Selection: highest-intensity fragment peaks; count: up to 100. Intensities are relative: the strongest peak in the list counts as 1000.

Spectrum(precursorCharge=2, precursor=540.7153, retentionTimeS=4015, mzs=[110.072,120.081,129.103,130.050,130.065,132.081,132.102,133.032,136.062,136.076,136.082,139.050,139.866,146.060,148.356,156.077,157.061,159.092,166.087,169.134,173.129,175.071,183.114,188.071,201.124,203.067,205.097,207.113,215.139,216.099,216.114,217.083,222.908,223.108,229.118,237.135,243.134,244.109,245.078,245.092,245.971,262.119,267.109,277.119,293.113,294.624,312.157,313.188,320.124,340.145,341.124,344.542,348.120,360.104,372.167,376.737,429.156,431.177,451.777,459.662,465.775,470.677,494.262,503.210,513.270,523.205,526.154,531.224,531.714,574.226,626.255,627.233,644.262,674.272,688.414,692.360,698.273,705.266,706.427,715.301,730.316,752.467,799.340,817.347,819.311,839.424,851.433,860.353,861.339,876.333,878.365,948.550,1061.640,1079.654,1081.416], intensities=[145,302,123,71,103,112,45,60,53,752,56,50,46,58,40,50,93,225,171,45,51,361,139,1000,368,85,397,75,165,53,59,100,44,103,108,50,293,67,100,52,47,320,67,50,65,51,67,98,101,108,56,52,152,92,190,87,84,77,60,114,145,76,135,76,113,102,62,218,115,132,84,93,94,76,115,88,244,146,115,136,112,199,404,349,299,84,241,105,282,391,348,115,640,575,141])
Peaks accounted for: 205.10 [y1], 262.12 [y2], 644.26 [y5], 715.30 [y6], 878.37 [y7], 203.07 [b2], 574.23 [b5], 705.27 [b6], 819.31 [b7], 876.33 [b8], 244.11 [y2-H2O], 627.23 [y5-NH3], 698.27 [y6-NH3], 861.34 [y7-NH3], 431.18 [y7-NH3++], 348.12 [b3-H2O], 175.07 [a2], 531.71 [p-H2O++], 340.15 [internal-AHM], 372.17 [internal-YAH], 503.21 [internal-YAHM], 110.07 [imm. H], 136.08 [imm. Y], 159.09 [imm. W]
Match: DSYAHMNGW
Confidence: almost certain, 99%
Precursor error: +2.7 ppm | Share of listed intensity explained: 35% | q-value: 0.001 | Source protein: Transcription factor SOX-2 (SOX2, P48431) | Organism: Homo sapiens | Neutral mass: 1079.416 Da

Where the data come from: Biological source: Homo sapiens. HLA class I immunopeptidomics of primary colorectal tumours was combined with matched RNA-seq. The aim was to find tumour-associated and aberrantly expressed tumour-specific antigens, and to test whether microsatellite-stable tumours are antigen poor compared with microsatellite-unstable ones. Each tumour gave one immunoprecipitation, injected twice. The sample: material: primary tumor tissue (large intestine); clinical group: colorectal adenocarcinoma; extract: HLA class I peptides (W6/32 immunoprecipitation). The spectra come from peptides that were not subjected to protease digestion. The data come from Orbitrap Ascend.